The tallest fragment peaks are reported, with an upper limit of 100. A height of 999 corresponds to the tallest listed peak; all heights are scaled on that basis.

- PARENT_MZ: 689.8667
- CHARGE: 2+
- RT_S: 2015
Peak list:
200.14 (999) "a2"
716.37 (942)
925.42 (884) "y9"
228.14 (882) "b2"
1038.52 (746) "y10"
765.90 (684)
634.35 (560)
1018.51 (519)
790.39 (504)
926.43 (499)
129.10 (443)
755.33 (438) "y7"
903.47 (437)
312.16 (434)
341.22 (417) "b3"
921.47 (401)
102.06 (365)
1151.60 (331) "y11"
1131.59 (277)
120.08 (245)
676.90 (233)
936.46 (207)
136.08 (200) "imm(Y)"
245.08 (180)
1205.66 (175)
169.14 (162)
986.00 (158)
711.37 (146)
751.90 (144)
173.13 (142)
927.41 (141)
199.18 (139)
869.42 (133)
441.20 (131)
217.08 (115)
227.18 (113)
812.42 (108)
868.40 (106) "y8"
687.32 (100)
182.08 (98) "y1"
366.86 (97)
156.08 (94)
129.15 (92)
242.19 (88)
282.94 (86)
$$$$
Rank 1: NIIIGIGGRMDGY (99%)
Mods: none
Theoretical neutral mass: 1377.7075 Da
Error: +8.2 ppm
Share of listed intensity explained: 35%
Cleavages seen: 6 of 12
Neutral mass: 1377.719 Da
Termini: one end was not made by the enzyme
Order taken from the database: N1-I2, G7-G12

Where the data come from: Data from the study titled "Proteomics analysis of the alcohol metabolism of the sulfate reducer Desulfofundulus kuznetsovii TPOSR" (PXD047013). The sample comes from Desulfofundulus sp. TPOSR. Experimental condition: strain: TPOSR (DSM 110707); genome: GCF_011393055.1; material: cells; treatment: methanol (20 mM) as electron donor; time: mid-exponential phase. The sample was digested using trypsin. The instrument in this experiment was Orbitrap Exploris 480; ions were fragmented by HCD.